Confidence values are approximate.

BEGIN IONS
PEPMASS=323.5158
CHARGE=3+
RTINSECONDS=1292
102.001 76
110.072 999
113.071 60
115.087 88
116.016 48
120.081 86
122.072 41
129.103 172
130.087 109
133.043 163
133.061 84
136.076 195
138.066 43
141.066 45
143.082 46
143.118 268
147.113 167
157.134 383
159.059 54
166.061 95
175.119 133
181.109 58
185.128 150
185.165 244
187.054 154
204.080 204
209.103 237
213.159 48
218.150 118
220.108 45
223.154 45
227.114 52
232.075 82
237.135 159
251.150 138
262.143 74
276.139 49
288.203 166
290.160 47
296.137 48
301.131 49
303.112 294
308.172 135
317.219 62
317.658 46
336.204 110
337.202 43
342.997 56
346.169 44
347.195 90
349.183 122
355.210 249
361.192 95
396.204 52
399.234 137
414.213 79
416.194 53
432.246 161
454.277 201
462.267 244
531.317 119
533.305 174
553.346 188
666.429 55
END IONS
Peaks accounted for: 147.113: y1 | 218.150: y2 | 355.210: y3 | 454.277: y4 | 553.346: y5 | 666.429: y6 | 232.075: b2 | 303.112: b3 | 416.194: b4 | 129.103: y1-H2O | 130.087: y1-NH3 | 133.043: a1 | 204.080: a2 | 308.172: int. VHA | 336.204: int. VVH | 110.072: Imm-H
Candidates, best first: {"C(cam)AALVVHAK": 0.99}
Formula: C42H73N13O11S; Monoisotopic mass: 967.5273 Da; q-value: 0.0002; Observed mass: 967.526 Da; Residues the ladder does not order: C1-A2

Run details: Digestion of the proteins employed trypsin. Fragmentation: HCD; instrument: Q Exactive HF.